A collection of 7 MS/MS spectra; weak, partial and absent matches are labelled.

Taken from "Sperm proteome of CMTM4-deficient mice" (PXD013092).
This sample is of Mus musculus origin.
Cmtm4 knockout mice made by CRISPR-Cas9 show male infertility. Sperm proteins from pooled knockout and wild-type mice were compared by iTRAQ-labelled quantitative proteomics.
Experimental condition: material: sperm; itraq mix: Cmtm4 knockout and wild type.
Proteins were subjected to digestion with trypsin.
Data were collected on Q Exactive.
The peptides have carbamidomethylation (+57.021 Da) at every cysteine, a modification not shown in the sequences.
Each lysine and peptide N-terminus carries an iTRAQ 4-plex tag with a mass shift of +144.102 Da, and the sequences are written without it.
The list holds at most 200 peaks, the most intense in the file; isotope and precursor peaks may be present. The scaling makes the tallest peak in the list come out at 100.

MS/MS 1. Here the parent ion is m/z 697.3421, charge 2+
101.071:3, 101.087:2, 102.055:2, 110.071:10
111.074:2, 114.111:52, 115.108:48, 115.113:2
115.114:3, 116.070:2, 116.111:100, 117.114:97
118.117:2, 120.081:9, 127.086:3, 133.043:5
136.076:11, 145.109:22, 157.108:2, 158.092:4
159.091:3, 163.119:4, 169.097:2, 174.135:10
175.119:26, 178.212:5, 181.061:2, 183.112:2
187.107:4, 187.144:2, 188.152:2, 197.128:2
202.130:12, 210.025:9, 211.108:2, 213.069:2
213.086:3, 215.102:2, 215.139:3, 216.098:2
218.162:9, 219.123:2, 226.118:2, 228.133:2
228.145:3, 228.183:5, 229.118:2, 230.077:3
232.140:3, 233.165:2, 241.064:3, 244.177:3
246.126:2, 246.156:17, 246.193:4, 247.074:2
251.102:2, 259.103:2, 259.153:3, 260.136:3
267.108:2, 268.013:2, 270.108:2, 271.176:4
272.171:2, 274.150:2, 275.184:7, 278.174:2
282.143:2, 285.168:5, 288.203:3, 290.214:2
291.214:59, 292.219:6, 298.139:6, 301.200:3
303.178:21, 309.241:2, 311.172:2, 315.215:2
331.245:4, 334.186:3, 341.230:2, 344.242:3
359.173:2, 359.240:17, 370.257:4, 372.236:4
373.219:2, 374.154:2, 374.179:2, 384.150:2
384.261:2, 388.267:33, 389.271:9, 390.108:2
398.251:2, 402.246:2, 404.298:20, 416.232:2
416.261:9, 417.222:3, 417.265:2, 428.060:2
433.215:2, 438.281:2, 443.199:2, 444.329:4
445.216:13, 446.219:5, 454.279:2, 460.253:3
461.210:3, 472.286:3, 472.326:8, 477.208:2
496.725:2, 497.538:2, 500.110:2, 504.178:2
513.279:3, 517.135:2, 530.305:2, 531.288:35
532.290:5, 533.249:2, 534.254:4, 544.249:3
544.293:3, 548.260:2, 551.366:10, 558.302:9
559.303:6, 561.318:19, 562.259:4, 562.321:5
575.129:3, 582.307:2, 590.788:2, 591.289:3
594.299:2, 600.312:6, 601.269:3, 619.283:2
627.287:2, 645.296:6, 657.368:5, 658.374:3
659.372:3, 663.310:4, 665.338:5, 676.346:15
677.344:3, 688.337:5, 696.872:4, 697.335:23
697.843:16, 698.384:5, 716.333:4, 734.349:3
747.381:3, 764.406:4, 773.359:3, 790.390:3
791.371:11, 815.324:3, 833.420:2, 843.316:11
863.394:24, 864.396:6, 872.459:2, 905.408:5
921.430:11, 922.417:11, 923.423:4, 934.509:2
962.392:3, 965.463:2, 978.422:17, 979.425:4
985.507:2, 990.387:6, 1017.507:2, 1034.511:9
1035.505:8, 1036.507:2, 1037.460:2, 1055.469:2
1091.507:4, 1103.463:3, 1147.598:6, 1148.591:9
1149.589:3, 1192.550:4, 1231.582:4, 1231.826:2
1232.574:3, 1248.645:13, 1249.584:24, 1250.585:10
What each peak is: none made
Rank 1: not identified

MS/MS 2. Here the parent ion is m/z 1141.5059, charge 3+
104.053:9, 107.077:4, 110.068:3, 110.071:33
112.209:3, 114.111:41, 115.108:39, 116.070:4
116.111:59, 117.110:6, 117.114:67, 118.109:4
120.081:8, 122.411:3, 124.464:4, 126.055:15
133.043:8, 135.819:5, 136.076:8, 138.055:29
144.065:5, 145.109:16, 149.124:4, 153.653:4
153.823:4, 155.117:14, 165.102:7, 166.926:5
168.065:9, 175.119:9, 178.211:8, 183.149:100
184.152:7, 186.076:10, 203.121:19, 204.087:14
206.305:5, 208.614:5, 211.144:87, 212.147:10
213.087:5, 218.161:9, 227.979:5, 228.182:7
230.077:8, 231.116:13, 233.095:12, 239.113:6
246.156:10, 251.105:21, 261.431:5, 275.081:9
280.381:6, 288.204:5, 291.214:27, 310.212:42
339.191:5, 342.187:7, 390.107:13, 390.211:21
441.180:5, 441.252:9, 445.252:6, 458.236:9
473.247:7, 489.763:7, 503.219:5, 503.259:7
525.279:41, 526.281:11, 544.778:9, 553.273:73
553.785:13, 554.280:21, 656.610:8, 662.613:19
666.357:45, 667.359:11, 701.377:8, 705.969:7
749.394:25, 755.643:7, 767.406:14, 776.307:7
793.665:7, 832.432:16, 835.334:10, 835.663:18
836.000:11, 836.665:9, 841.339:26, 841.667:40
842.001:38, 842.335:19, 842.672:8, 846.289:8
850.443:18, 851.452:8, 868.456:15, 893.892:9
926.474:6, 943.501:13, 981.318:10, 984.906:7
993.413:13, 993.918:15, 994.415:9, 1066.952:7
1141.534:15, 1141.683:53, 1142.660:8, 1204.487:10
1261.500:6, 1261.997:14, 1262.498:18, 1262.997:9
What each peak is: none made
Rank 1: unidentified

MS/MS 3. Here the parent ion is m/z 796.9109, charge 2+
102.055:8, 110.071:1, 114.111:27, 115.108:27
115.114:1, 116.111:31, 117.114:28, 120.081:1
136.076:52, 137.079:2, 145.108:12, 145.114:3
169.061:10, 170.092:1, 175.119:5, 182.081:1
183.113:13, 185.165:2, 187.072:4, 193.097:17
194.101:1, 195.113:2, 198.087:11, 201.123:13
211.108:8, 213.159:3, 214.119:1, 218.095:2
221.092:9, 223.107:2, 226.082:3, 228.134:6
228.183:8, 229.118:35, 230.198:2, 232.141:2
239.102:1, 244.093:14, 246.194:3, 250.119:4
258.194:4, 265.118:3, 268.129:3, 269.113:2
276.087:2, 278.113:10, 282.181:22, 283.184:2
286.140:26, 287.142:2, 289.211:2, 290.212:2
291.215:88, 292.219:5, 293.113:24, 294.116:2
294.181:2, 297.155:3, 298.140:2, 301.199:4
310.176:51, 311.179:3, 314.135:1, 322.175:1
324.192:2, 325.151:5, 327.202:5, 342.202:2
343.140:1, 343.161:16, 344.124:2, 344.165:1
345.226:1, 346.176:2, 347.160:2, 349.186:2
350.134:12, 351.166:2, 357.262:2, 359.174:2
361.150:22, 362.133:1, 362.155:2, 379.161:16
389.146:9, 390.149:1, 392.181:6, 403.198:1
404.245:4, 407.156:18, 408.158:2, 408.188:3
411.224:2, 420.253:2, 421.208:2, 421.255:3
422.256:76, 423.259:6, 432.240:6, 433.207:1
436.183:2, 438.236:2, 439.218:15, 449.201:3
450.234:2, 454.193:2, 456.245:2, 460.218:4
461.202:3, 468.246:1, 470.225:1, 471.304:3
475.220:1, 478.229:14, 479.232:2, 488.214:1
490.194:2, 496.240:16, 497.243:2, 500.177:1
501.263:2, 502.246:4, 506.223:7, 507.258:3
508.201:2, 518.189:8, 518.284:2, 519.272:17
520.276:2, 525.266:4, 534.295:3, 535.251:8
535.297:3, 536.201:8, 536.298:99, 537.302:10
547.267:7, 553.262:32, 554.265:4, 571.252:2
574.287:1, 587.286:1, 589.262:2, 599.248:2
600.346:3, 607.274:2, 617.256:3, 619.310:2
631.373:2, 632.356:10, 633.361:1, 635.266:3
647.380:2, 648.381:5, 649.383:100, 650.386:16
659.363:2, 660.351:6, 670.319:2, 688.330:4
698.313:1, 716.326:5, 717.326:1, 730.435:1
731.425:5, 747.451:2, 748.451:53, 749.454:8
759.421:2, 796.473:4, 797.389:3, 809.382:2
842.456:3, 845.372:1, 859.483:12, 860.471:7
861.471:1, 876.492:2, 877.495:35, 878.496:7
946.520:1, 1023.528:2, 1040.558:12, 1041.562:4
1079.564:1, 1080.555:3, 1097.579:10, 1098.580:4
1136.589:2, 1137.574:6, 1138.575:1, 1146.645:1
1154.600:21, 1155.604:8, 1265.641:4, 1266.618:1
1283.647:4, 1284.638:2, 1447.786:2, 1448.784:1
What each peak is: none made
Rank 1: no confident match

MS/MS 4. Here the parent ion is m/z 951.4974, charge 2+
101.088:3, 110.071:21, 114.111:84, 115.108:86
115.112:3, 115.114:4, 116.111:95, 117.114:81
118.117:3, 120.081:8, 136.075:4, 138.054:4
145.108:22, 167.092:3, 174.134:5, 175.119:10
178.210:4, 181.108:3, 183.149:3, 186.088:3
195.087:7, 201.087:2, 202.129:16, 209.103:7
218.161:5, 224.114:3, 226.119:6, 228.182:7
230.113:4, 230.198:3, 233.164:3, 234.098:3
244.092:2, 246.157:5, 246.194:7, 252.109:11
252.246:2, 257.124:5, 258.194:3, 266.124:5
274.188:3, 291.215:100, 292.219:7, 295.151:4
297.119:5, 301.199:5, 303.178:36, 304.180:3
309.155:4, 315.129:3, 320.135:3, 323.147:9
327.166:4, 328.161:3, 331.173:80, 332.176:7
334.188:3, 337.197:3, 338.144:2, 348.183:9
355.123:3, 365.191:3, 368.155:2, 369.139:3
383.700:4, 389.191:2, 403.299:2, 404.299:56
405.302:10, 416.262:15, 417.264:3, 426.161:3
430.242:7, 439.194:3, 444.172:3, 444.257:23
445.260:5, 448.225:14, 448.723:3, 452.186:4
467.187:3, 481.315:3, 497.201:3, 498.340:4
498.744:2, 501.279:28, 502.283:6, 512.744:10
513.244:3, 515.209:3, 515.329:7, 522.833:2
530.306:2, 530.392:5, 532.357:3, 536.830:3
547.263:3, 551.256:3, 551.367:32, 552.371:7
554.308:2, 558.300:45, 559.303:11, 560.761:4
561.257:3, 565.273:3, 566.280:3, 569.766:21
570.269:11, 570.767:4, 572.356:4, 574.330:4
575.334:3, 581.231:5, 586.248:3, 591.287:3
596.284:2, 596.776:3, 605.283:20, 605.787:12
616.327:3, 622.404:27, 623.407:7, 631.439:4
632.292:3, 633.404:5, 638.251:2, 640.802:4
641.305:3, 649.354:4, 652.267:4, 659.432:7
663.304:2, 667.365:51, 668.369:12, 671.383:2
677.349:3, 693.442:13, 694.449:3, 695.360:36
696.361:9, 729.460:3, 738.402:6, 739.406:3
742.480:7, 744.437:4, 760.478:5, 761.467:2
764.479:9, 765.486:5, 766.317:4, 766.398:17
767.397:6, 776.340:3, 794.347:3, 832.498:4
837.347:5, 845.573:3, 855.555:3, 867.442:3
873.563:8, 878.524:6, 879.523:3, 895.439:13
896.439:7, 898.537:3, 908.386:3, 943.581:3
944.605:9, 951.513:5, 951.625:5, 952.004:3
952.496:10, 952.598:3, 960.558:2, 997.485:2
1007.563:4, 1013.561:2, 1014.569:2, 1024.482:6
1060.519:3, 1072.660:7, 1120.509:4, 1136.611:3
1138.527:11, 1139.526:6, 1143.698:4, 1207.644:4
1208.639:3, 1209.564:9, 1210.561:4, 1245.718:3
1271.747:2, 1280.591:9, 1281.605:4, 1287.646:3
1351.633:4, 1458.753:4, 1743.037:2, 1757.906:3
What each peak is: none made
Rank 1: unassigned

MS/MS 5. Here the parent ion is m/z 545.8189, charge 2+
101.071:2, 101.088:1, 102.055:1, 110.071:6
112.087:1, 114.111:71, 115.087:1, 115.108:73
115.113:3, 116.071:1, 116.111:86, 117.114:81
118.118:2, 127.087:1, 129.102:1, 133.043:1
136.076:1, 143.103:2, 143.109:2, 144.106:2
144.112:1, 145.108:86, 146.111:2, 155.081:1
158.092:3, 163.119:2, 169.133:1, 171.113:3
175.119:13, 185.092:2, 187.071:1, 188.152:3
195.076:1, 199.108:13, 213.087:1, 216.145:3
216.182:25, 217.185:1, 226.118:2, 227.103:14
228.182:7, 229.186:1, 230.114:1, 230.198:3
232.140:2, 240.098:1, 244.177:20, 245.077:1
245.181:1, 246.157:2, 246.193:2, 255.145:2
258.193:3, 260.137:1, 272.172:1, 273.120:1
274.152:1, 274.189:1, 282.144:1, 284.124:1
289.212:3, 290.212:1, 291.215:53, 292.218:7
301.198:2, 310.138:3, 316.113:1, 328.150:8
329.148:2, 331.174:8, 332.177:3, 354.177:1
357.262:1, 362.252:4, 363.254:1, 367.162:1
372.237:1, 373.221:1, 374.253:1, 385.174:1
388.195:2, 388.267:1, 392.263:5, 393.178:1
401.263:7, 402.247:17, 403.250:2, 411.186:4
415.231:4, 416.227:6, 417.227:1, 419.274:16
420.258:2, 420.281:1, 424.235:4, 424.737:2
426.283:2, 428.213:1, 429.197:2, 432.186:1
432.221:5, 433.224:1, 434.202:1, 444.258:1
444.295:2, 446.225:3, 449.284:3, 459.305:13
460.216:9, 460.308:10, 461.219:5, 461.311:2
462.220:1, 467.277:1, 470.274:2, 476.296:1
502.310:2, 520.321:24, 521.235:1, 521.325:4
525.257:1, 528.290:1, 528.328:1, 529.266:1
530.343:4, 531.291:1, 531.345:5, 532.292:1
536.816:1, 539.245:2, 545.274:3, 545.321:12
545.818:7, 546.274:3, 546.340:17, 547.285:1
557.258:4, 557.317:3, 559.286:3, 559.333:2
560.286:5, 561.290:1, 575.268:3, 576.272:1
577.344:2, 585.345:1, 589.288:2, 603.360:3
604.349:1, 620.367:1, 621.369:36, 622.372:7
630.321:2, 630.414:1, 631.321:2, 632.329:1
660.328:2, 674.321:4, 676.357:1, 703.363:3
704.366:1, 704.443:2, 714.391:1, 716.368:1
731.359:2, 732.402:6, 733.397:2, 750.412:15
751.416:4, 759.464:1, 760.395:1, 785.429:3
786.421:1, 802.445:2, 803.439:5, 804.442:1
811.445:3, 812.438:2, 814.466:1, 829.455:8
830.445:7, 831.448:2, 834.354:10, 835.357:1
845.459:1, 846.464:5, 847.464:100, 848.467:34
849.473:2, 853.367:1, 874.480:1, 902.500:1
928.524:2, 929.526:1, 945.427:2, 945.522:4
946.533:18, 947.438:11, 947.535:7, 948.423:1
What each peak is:
291.215,y1+
419.274,y2+
520.321,y3+
621.369,y4+
750.412,y5+
847.464,y6+
424.235,y6++
244.177,b1+
470.274,b3+
274.189,y1-NH3+
401.263,y2-H2O+
402.247,y2-NH3+
502.310,y3-H2O+
603.360,y4-H2O+
732.402,y5-H2O+
829.455,y6-H2O+
830.445,y6-NH3+
415.231,y6-H2O++
216.182,a1+
536.816,p-H2O++
545.818,p++
199.108,internal PE-CO
227.103,internal PE
230.114,internal TQ
310.138,internal PET-H2O
328.150,internal PET
429.197,internal PETT
557.258,internal PETTQ
101.071,imm. Q
102.055,imm. E
145.108,cleaved tag
114.111,reporter
115.108,reporter
115.113,reporter
116.111,reporter
117.114,reporter
118.118,reporter M+1
146.111,cleaved tag M+1
217.185,a1+ M+1
245.181,b1+ M+1
292.218,y1+ M+1
403.250,y2-NH3+ M+1
420.281,y2+ M+1
424.737,y6++ M+1
521.325,y3+ M+1
622.372,y4+ M+1
751.416,y5+ M+1
831.448,y6-NH3+ M+1
848.467,y6+ M+1
849.473,y6+ M+2
Rank 1: VPETTQK, probability 95%
Precursor error: -3.8 ppm; Backbone bonds with an ion: 6 of 6; Protein match: GTP:AMP phosphotransferase AK3, mitochondrial (Ak3, Q9WTP7); Species: Mus musculus; Order taken from the database: none

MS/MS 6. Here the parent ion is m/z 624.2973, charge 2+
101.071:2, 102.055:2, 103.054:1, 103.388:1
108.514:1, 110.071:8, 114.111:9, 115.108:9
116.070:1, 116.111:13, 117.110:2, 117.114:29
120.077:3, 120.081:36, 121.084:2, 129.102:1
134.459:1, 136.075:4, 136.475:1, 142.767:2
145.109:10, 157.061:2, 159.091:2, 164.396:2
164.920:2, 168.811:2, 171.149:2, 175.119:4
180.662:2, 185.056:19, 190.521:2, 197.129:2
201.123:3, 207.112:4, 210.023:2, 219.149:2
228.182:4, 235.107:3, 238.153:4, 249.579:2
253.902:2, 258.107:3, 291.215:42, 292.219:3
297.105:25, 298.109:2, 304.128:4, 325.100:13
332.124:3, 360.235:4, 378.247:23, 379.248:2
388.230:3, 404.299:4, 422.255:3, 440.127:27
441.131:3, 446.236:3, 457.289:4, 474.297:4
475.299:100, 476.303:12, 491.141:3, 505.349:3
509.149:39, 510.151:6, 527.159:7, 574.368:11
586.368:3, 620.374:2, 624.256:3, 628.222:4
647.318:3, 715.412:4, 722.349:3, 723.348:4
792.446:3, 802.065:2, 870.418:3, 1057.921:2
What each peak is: none made
Rank 1: unassigned

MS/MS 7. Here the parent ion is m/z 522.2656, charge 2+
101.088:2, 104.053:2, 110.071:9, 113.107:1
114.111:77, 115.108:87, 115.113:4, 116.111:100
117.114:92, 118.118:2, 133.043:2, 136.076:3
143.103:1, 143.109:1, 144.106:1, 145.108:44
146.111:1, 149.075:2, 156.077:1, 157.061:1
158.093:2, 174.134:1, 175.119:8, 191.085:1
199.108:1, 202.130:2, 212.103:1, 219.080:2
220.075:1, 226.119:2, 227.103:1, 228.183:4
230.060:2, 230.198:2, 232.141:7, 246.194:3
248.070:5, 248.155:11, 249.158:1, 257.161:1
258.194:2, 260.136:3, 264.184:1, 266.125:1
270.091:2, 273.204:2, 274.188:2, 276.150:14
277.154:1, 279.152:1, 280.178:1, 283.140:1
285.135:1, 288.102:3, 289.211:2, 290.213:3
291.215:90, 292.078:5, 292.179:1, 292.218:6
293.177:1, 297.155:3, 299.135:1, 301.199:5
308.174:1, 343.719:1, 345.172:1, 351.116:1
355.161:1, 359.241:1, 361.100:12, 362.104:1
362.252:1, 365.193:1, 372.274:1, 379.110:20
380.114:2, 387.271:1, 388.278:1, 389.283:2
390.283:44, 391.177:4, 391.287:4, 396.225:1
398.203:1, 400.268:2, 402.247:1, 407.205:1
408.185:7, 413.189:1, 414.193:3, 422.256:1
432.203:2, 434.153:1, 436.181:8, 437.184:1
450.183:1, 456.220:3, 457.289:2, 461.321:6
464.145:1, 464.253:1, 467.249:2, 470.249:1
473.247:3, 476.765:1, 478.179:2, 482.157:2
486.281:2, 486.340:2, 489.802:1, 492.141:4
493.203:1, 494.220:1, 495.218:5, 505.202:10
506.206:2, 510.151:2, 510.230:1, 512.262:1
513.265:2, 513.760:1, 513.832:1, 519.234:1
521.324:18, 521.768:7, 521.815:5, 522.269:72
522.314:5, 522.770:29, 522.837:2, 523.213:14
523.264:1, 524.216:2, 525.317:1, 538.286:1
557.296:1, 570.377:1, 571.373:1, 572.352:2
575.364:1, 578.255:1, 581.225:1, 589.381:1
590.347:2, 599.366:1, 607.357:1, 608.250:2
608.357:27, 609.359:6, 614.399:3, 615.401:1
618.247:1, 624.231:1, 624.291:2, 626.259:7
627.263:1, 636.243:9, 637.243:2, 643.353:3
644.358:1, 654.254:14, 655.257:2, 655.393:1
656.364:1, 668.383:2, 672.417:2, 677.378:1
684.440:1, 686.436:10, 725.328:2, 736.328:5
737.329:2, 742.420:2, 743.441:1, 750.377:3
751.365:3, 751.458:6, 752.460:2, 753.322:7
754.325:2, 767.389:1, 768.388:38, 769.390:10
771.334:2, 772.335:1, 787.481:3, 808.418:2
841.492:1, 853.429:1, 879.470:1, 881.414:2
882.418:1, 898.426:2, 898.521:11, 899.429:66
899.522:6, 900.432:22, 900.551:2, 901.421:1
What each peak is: none made
Rank 1: unidentified